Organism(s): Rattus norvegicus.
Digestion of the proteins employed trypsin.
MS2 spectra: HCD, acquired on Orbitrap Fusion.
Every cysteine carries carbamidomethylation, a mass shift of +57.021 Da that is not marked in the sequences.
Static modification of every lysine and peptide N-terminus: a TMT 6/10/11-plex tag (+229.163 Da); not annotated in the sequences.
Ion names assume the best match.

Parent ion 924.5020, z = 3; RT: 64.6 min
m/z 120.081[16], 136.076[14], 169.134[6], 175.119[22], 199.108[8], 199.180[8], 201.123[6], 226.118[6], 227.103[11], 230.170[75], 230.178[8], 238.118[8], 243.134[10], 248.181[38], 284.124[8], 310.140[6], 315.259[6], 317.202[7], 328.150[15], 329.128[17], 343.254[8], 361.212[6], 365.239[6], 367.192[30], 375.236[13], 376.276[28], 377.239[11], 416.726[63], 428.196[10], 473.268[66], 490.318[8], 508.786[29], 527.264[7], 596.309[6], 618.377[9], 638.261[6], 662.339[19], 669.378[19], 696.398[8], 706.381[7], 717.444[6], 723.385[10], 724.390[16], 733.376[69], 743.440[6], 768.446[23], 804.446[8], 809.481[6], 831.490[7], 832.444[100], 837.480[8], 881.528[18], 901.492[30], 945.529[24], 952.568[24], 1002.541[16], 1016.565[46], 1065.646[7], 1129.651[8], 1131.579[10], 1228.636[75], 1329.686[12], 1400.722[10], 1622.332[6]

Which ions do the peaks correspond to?
175.119 -> y1, 375.236 -> y3, 804.446 -> y7, 901.492 -> y8, 1002.541 -> y9, 1131.579 -> y10, 1228.636 -> y11, 1329.686 -> y12, 1400.722 -> y13, 662.339 -> b4, 733.376 -> b5, 832.444 -> b6, 945.529 -> b7, 1016.565 -> b8, 1129.651 -> b9, 669.378 -> b5-CH4SO, 768.446 -> b6-CH4SO, 881.528 -> b7-CH4SO, 952.568 -> b8-CH4SO, 1065.646 -> b9-CH4SO, 310.140 -> internal-TPE-H2O, 328.150 -> internal-TPE, 329.128 -> internal-PAC, 428.196 -> internal-PACV, 527.264 -> internal-PACVV, 230.170 -> intact tag

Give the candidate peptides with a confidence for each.
M(+15.99)GVEAVLALLEATPETPACVVSLR (firm)